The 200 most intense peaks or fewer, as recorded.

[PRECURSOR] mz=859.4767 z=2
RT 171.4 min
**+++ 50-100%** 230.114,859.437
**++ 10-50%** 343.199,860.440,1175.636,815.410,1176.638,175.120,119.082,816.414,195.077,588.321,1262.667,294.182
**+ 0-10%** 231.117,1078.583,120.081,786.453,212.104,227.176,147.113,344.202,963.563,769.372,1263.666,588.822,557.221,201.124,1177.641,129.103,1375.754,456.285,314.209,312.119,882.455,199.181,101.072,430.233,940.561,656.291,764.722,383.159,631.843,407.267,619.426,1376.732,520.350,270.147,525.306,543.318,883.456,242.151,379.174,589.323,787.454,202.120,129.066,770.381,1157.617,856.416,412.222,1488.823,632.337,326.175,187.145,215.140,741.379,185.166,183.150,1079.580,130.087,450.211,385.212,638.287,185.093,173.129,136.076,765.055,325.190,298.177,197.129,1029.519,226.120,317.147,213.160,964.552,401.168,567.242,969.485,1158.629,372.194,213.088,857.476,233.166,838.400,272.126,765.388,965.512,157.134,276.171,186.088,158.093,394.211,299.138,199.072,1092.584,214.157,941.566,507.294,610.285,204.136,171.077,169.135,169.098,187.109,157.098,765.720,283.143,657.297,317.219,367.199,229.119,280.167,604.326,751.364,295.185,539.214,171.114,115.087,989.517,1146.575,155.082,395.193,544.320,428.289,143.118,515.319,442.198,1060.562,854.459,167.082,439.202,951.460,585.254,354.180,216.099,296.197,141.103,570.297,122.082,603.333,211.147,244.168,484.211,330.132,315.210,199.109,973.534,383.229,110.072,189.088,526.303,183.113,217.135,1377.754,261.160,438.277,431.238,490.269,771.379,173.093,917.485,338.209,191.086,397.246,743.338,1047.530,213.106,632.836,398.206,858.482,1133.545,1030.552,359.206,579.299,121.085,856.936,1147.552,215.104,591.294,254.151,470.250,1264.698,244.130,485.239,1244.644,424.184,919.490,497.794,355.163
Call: TQILSPN(+0.98)TQDVLIFK
Match probability: 85%
Other candidates: TQILSPNTQ(+0.98)DVLIFK (10%)
Mods: deamidation on N7
Molecular formula: C78H128N18O25
Calculated monoisotopic mass: 1716.9298 Da
Bonds covered: 11 of 14
Measured neutral mass: 1716.939 Da
Annotated peaks, taking the likeliest candidate:
101.072 imm Q
120.081 imm F
121.085 imm F isotope
129.103 y1-H2O
130.087 y1-NH3
147.113 y1
157.098 int. SP-CO
167.082 int. SP-H2O
173.129 int. LS-CO
183.113 int. LS-H2O
185.093 int. SP
185.166 int. VL-CO
187.109 int. DV-CO
199.181 int. IL-CO
201.124 int. LS
202.120 a2
212.104 b2-H2O
213.088 b2-NH3
213.106 b2-H2O isotope
213.160 int. VL
214.157 int. QI-CO
215.104 int. DV
227.176 int. IL
230.114 b2
231.117 b2 isotope
233.166 int. IF-CO
242.151 int. QI
261.160 int. IF
276.171 y2-H2O
280.167 int. LSP-H2O
294.182 y2
295.185 y2 isotope
296.197 int. ILS-H2O
298.177 int. LSP
314.209 int. ILS
315.210 int. ILS isotope
325.190 b3-H2O
326.175 b3-NH3
343.199 b3
344.202 b3 isotope
401.168 int. SPN(+0.98)T
407.267 y3
428.289 a4
438.277 b4-H2O
442.198 int. PN(+0.98)TQ
456.285 b4
515.319 a5
520.350 y4
525.306 b5-H2O
543.318 b5
544.320 b5 isotope
557.221 int. PN(+0.98)TQD
588.321 y10++
588.822 y10++ isotope
589.323 y10++ 2nd isotope
619.426 y5
631.843 y11++
656.291 int. PN(+0.98)TQDV
657.297 int. PN(+0.98)TQDV isotope
963.563 y8
1060.562 y9-H2O
1078.583 y9
1079.580 y9 isotope
1157.617 y10-H2O
1158.629 y10-H2O isotope
1175.636 y10
1176.638 y10 isotope
1177.641 y10 2nd isotope
1262.667 y11
1263.666 y11 isotope
1375.754 y12

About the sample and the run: The sample was obtained from Homo sapiens. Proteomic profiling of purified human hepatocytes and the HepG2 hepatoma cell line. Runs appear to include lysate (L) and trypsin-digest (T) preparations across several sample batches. The proteins underwent trypsin digestion. Acquired with HCD fragmentation.